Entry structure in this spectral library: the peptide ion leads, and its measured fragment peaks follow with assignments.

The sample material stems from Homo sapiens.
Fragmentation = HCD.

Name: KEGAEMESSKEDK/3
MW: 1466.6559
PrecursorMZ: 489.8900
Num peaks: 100
129.066 121 int. GA
129.102 999 y1-H2O
130.049 21
130.087 190 y1-NH3
139.086 18
147.113 212 y1
167.081 32
169.061 21 int. EG-H2O
181.061 19
187.071 30 int. EG
195.113 111
198.124 34 int. SK-H2O
199.073 20
201.087 125 int. AE
212.103 36
213.123 48
214.124 18
216.134 129 int. SK
221.458 20
222.123 46
226.120 20
233.096 30 int. EM-CO
233.563 18
240.098 78 int. EGA-H2O
240.134 168 b2-H2O
241.119 95 b2-NH3
243.079 21 int. EM-H2O
244.129 32 y2-H2O
258.109 141 int. EGA
258.144 83 b2
260.195 19
261.090 133 int. EM
262.140 321 y2
268.094 30
279.582 21
298.139 33 b3-NH3
303.167 43 int. SSK
303.660 29 y5 2+
306.146 21
310.581 22
315.168 20 b3
327.165 24 int. SKE-H2O
341.182 27
345.176 26 int. SKE
347.175 120 y6 2+
351.166 47
369.139 179
369.179 87 b4-NH3
373.171 238 y3-H2O
386.203 43 b4
387.152 89 int. EGAE
391.182 120 y3
397.139 25
400.985 131
406.172 37
414.199 117
418.997 120
419.993 79
424.181 26
432.208 105 int. ESSK
460.204 42 int. SKED
477.213 30 y8 2+
484.215 29 parent-NH3 3+
487.250 24 a5
497.237 80 b5-H2O
498.223 180 b5-NH3
501.183 23
501.262 41 y4-H2O
515.246 376 b5
517.763 29
519.277 113 y4
532.728 28 y9-H2O 2+
543.241 46
547.235 168
565.243 32
604.274 29
605.764 128 y11 2+
606.319 196
629.260 41 b6-NH3
646.287 227 b6
658.272 41
661.283 130 b12 2+
661.777 31 y12-NH3 2+
662.303 31
670.289 132 y12 2+
675.330 90 y6-H2O
676.283 101
692.280 24
693.341 598 y6
775.332 80 b7
786.348 34
804.373 145 y7-H2O
822.381 279 y7
949.394 88 b9
953.422 212 y8
964.175 22
971.446 29
1061.437 29
1064.437 48
1084.475 29
Certainty: 0.99